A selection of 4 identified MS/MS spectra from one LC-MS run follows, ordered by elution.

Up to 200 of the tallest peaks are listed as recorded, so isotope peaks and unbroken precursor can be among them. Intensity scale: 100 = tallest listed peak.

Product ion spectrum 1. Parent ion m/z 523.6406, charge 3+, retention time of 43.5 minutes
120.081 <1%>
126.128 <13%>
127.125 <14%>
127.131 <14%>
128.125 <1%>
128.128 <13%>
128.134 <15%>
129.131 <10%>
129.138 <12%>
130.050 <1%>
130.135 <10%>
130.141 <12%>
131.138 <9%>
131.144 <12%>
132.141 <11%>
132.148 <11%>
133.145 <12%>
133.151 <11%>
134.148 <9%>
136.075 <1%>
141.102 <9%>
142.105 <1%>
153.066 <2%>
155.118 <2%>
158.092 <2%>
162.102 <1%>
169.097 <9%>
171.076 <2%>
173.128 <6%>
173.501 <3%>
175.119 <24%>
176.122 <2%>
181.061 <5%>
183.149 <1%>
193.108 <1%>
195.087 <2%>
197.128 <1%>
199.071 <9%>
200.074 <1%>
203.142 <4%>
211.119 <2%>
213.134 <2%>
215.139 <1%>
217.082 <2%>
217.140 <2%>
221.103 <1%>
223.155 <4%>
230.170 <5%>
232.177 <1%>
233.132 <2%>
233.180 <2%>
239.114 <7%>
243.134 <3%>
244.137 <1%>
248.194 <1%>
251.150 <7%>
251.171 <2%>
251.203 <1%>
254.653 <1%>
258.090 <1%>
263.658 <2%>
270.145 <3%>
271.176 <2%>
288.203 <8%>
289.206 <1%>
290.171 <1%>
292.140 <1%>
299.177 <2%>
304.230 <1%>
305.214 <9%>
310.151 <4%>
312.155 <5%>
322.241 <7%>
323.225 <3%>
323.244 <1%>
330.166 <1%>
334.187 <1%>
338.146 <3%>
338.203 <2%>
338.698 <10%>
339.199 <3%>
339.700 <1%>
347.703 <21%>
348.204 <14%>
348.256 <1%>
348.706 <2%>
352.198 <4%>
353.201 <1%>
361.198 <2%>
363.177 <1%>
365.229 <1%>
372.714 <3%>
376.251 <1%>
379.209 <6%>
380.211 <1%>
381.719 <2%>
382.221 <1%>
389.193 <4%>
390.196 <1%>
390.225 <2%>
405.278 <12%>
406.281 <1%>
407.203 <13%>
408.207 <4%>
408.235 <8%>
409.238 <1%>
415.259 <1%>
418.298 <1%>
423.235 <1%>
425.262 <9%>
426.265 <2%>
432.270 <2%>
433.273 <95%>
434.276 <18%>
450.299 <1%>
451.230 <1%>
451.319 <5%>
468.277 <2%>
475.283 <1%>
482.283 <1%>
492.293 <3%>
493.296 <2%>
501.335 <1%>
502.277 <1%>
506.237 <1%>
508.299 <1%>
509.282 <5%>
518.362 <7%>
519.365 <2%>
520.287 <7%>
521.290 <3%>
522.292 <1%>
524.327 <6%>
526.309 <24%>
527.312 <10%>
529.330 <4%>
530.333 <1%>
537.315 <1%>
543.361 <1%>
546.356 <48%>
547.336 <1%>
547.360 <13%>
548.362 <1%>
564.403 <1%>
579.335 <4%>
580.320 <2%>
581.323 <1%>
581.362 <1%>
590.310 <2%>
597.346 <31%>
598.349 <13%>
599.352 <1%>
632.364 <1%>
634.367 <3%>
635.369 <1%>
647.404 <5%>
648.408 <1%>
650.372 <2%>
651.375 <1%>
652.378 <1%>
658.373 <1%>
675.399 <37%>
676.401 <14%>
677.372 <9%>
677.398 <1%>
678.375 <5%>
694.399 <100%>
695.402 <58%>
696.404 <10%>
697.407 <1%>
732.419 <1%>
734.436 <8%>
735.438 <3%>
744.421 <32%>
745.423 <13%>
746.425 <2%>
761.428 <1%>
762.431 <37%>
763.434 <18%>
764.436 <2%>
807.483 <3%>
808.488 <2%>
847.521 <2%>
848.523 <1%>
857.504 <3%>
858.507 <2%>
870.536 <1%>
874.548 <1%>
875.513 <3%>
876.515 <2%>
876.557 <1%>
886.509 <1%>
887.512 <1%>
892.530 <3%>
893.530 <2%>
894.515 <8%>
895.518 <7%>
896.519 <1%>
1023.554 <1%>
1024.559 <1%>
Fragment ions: 175.12 y1+ +R, 288.20 y2+ +I, 425.26 y3+ +H, 213.13 y3++, 526.31 y4+ +T, 263.66 y4++, 597.35 y5+ +A, 299.18 y5++, 694.40 y6+ +P, 347.70 y6++, 807.48 y7+ +L, 894.52 y8+ +S, 1023.55 y9+ +E, 433.27 b1+ +(tmtpro)-Q, 546.36 b2+ +L, 675.40 b3+ +E, 762.43 b4+ +S, 875.51 b5+ +L, 158.09 y1-NH3+, 271.18 y2-NH3+, 408.24 y3-NH3+, 508.30 y4-H2O+, 509.28 y4-NH3+, 254.65 y4-H2O++, 579.34 y5-H2O+, 580.32 y5-NH3+, 290.17 y5-H2O++, 677.37 y6-NH3+, 338.70 y6-H2O++, 529.33 b2-NH3+, 658.37 b3-NH3+, 744.42 b4-H2O+, 857.50 b5-H2O+, 405.28 a1+, 518.36 a2+, 647.40 a3+, 734.44 a4+, 847.52 a5+, 141.10 PA-CO internal, 169.10 PA internal, 199.07 ES-H2O internal, 211.12 TH-CO internal, 215.14 LE-CO internal, 217.08 ES internal, 221.10 TH-H2O internal, 223.16 HI-CO internal, 239.11 TH internal, 243.13 LE internal, 251.15 HI internal, 270.15 PAT internal, 292.14 ATH-H2O internal, 310.15 ATH internal, 312.16 LES-H2O internal, 330.17 LES internal, 334.19 THI-H2O internal, 352.20 THI internal, 407.20 PATH internal, 423.24 ATHI internal, 520.29 PATHI internal, 305.21 whole tag, 126.13 reporter ion, 127.13 reporter ion, 127.13 reporter ion, 128.13 reporter ion, 128.13 reporter ion, 128.13 reporter ion, 129.13 reporter ion, 129.14 reporter ion, 130.14 reporter ion, 130.14 reporter ion, 131.14 reporter ion, 131.14 reporter ion, 132.14 reporter ion, 132.15 reporter ion, 133.15 reporter ion, 133.15 reporter ion, 134.15 reporter ion, 142.11 PA-CO internal iso1, 176.12 y1+ iso1, 200.07 ES-H2O internal iso1, 244.14 LE internal iso1, 289.21 y2+ iso1, 339.20 y6-H2O++ iso1, 339.70 y6-H2O++ iso2, 348.20 y6++ iso1, 348.71 y6++ iso2, 353.20 THI internal iso1, 406.28 a1+ iso1, 408.21 PATH internal iso1, 409.24 y3-NH3+ iso1, 426.27 y3+ iso1, 434.28 b1+ iso1, 519.37 a2+ iso1, 521.29 PATHI internal iso1, 522.29 PATHI internal iso2, 527.31 y4+ iso1, 530.33 b2-NH3+ iso1, 547.36 b2+ iso1, 548.36 b2+ iso2, 581.32 y5-NH3+ iso1, 598.35 y5+ iso1, 599.35 y5+ iso2, 648.41 a3+ iso1, 676.40 b3+ iso1, 677.40 b3+ iso2, 678.38 y6-NH3+ iso1, 695.40 y6+ iso1, 696.40 y6+ iso2, 697.41 y6+ iso3, 735.44 a4+ iso1, 745.42 b4-H2O+ iso1, 746.43 b4-H2O+ iso2, 763.43 b4+ iso1, 764.44 b4+ iso2, 808.49 y7+ iso1, 848.52 a5+ iso1, 858.51 b5-H2O+ iso1, 876.52 b5+ iso1, 895.52 y8+ iso1, 896.52 y8+ iso2, 1024.56 y9+ iso1
Candidate: (tmtpro)-QLESLPATHIR
Assignment confidence: 99%
Next best: n/a
Mods: a TMTpro tag on the N-terminus
Precursor error: -0.5 ppm
Matched intensity: 88%
Bond coverage: 10 of 10
Taxon: Rattus norvegicus
Stretches of unproven order: none

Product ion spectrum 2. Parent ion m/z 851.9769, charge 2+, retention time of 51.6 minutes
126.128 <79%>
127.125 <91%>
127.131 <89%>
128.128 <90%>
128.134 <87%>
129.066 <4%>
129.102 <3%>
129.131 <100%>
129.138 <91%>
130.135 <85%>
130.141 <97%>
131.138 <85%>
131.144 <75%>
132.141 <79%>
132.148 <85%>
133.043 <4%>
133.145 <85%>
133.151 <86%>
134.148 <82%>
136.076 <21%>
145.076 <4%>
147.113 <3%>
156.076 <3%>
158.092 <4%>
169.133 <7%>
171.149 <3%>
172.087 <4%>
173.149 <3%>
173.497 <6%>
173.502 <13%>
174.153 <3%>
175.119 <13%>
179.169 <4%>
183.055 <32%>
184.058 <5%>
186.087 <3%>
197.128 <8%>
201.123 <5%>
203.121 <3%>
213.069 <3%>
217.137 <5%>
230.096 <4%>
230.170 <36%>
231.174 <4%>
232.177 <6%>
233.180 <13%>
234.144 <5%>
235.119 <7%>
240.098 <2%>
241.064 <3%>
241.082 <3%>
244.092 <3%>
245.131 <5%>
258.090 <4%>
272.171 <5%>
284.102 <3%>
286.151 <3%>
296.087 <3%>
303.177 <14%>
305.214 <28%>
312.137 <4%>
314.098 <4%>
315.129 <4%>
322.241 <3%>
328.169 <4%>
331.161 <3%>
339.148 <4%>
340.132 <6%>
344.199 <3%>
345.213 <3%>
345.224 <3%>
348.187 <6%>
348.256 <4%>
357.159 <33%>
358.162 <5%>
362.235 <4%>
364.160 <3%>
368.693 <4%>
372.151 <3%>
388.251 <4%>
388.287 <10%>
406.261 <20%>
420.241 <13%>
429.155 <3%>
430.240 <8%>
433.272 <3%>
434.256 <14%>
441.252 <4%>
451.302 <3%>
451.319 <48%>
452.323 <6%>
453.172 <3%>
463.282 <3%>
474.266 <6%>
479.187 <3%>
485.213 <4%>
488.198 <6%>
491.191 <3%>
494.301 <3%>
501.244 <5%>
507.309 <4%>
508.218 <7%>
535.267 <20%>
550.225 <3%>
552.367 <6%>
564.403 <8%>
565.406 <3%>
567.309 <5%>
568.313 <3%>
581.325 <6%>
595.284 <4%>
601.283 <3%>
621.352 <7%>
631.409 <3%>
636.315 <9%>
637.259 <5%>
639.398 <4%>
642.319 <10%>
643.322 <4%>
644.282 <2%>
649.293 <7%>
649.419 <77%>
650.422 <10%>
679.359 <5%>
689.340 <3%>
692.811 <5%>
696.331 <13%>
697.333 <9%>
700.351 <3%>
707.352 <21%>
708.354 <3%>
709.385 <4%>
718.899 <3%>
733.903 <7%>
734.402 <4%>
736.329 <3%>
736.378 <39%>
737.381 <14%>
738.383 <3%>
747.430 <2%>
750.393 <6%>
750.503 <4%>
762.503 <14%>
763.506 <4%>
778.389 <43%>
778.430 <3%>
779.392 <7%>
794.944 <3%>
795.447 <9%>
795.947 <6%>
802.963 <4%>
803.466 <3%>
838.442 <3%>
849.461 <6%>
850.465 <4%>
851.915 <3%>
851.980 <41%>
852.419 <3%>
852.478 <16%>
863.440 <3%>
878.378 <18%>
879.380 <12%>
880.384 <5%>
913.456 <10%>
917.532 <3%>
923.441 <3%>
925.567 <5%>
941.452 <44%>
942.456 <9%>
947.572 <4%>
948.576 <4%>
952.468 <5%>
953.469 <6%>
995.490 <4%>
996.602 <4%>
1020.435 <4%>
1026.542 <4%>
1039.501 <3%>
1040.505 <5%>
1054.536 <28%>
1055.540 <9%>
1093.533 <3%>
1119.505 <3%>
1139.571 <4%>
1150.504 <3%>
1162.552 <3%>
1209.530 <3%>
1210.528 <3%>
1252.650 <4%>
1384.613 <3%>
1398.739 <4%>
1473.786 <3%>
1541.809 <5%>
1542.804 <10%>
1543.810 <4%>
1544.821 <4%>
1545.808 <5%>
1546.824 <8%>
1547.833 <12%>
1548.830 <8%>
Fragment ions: 451.32 y1+ +K(tmtpro), 552.37 y2+ +T, 649.42 y3+ +P, 762.50 y4+ +L, 925.57 y5+ +Y, 463.28 y5++, 996.60 y6+ +A, 420.24 b1+ +(tmtpro)-D, 535.27 b2+ +D, 636.32 b3+ +T, 707.35 b4+ +A, 778.39 b5+ +A, 941.45 b6+ +Y, 1054.54 b7+ +L, 631.41 y3-H2O+, 689.34 b4-H2O+, 923.44 b6-H2O+, 679.36 a4+, 750.39 a5+, 913.46 a6+, 1026.54 a7+, 851.98 precursor++, 136.08 Y immonium, 305.21 whole tag, 126.13 reporter ion, 127.13 reporter ion, 127.13 reporter ion, 128.13 reporter ion, 128.13 reporter ion, 129.13 reporter ion, 129.14 reporter ion, 130.14 reporter ion, 130.14 reporter ion, 131.14 reporter ion, 131.14 reporter ion, 132.14 reporter ion, 132.15 reporter ion, 133.15 reporter ion, 133.15 reporter ion, 134.15 reporter ion, 452.32 y1+ iso1, 650.42 y3+ iso1, 708.35 b4+ iso1, 763.51 y4+ iso1, 779.39 b5+ iso1, 852.48 precursor++ iso1, 942.46 b6+ iso1, 1055.54 b7+ iso1
Candidate: (tmtpro)-DDTAAYLPTK(tmtpro)
Assignment confidence: 99%
Next best: n/a
Mods: a TMTpro tag on the N-terminus and a TMTpro tag on K10
Precursor error: -2.5 ppm
Matched intensity: 69%
Bond coverage: 9 of 9
Stretches of unproven order: none

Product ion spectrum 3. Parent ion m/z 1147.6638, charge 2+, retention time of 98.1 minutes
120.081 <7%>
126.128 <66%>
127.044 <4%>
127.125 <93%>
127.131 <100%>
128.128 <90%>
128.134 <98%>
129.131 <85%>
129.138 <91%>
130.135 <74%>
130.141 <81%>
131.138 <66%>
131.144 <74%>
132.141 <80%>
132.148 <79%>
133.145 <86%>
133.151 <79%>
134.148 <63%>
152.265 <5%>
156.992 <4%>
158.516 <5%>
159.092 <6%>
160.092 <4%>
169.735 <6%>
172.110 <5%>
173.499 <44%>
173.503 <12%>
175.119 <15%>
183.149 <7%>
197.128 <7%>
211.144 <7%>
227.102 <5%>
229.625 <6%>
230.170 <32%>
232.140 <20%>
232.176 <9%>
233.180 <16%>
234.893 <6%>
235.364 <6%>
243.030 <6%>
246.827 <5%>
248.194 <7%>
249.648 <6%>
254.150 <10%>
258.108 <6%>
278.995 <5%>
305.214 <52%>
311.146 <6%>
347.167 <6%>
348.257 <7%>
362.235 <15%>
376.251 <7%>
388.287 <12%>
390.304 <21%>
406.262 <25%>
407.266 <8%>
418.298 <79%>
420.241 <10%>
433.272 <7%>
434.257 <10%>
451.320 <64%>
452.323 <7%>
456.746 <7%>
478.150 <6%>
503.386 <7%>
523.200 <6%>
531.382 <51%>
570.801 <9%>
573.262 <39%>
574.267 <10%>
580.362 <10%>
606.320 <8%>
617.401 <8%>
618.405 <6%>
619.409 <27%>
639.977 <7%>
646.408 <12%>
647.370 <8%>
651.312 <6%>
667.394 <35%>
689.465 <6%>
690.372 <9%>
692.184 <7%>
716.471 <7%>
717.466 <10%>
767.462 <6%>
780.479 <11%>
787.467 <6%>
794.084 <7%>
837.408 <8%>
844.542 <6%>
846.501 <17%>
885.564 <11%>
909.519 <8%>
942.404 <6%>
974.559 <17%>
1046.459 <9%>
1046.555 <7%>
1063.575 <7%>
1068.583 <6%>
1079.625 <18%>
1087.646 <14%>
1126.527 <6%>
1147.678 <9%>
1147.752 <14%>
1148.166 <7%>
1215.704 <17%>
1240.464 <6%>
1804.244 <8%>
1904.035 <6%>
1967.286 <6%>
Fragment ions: 451.32 y1+ +K(tmtpro), 580.36 y2+ +E, 667.39 y3+ +S, 780.48 y4+ +L, 909.52 y5+ +E, 1079.63 y7+ +GL, 418.30 b1+ +(tmtpro)-L, 531.38 b2+ +L, 717.47 b3+ +W, 846.50 b4+ +E, 974.56 b5+ +Q, 1087.65 b6+ +L, 1215.70 b7+ +Q, 390.30 a1+, 503.39 a2+, 689.47 a3+, 159.09 W immonium, 305.21 whole tag, 126.13 reporter ion, 127.13 reporter ion, 127.13 reporter ion, 128.13 reporter ion, 128.13 reporter ion, 129.13 reporter ion, 129.14 reporter ion, 130.14 reporter ion, 130.14 reporter ion, 131.14 reporter ion, 131.14 reporter ion, 132.14 reporter ion, 132.15 reporter ion, 133.15 reporter ion, 133.15 reporter ion, 134.15 reporter ion, 452.32 y1+ iso1
Candidate: (tmtpro)-LLWEQLQGLELSEK(tmtpro)
Assignment confidence: 99%
Next best: n/a
Mods: a TMTpro tag on the N-terminus and a TMTpro tag on K14
Precursor error: -2.1 ppm
Matched intensity: 71%
Bond coverage: 12 of 13
Taxon: Rattus norvegicus
Stretches of unproven order: G8-L9

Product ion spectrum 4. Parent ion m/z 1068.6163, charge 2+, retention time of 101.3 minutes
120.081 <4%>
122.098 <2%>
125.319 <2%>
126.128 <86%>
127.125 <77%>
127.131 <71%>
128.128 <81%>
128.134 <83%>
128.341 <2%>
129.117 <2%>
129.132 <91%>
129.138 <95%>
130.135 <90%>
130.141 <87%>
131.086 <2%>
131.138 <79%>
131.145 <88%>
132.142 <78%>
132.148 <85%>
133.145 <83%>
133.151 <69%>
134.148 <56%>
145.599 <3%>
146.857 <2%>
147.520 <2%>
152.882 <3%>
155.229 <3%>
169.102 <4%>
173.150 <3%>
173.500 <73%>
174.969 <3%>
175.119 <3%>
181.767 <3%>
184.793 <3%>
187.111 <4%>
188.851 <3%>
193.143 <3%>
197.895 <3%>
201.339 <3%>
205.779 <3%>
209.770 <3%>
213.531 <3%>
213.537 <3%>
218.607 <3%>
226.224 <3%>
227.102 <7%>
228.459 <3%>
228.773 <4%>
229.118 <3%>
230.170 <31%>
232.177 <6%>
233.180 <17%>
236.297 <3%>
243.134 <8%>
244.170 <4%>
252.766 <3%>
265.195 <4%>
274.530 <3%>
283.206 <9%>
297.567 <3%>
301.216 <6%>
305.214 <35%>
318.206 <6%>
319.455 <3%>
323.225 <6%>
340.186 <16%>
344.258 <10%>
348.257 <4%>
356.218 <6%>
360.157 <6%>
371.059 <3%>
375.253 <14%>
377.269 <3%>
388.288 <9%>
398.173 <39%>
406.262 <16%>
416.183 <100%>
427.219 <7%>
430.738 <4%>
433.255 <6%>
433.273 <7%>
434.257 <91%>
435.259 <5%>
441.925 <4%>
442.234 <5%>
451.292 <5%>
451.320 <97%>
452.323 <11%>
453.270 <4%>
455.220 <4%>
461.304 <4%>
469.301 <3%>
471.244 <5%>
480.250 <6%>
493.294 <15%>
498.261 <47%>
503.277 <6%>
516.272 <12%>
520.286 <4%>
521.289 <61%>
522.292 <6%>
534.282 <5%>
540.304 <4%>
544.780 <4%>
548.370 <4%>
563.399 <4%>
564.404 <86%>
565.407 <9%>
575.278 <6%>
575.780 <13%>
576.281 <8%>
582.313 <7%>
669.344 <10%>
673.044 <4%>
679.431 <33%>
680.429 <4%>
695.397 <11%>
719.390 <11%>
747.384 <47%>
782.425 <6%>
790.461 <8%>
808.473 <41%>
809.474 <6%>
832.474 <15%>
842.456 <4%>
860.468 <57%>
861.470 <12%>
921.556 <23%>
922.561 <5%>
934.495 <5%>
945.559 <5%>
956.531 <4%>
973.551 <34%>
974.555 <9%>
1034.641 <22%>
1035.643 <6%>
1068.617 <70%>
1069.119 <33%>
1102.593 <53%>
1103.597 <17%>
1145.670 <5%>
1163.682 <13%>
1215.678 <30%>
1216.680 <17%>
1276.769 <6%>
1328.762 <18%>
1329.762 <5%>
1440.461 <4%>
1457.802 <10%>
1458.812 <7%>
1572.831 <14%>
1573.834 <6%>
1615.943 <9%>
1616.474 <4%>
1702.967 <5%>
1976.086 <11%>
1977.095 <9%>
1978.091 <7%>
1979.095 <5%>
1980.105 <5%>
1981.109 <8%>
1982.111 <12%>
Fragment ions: 451.32 y1+ +K(tmtpro), 564.40 y2+ +L, 679.43 y3+ +D, 808.47 y4+ +E, 921.56 y5+ +I, 1034.64 y6+ +L, 1163.68 y7+ +E, 1276.77 y8+ +L, 1615.94 y11+ +PEL, 1702.97 y12+ +S, 434.26 b1+ +(tmtpro)-E, 521.29 b2+ +S, 747.38 b4+ +PE, 860.47 b5+ +L, 973.55 b6+ +L, 1102.59 b7+ +E, 1215.68 b8+ +L, 1328.76 b9+ +I, 1457.80 b10+ +E, 1572.83 b11+ +D, 790.46 y4-H2O+, 1145.67 y7-H2O+, 503.28 b2-H2O+, 842.46 b5-H2O+, 406.26 a1+, 493.29 a2+, 719.39 a4+, 832.47 a5+, 945.56 a6+, 1068.62 precursor++, 227.10 PE internal, 229.12 DL internal, 243.13 EL internal, 340.19 PEL internal, 356.22 ELL internal, 427.22 SPEL internal, 453.27 PELL internal, 469.30 LLEL internal, 471.24 LIED internal, 582.31 PELLE internal, 695.40 PELLEL internal, 305.21 whole tag, 126.13 reporter ion, 127.13 reporter ion, 127.13 reporter ion, 128.13 reporter ion, 128.13 reporter ion, 129.13 reporter ion, 129.14 reporter ion, 130.14 reporter ion, 130.14 reporter ion, 131.14 reporter ion, 131.15 reporter ion, 132.14 reporter ion, 132.15 reporter ion, 133.15 reporter ion, 133.15 reporter ion, 134.15 reporter ion, 435.26 b1+ iso1, 452.32 y1+ iso1, 522.29 b2+ iso1, 565.41 y2+ iso1, 680.43 y3+ iso1, 809.47 y4+ iso1, 861.47 b5+ iso1, 922.56 y5+ iso1, 974.56 b6+ iso1, 1035.64 y6+ iso1, 1069.12 precursor++ iso1, 1103.60 b7+ iso1, 1216.68 b8+ iso1, 1329.76 b9+ iso1, 1458.81 b10+ iso1, 1573.83 b11+ iso1
Candidate: (tmtpro)-ESPELLELIEDLK(tmtpro)
Assignment confidence: 99%
Next best: n/a
Mods: a TMTpro tag on the N-terminus and a TMTpro tag on K13
Precursor error: -2.0 ppm
Matched intensity: 78%
Bond coverage: 11 of 12
Taxon: Rattus norvegicus
Stretches of unproven order: P3-E4

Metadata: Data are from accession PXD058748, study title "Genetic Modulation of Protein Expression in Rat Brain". Derived from Rattus norvegicus. The sample: material: whole brain. The digesting enzyme was trypsin. Instrument used: Orbitrap Fusion. Fragmentation used: HCD.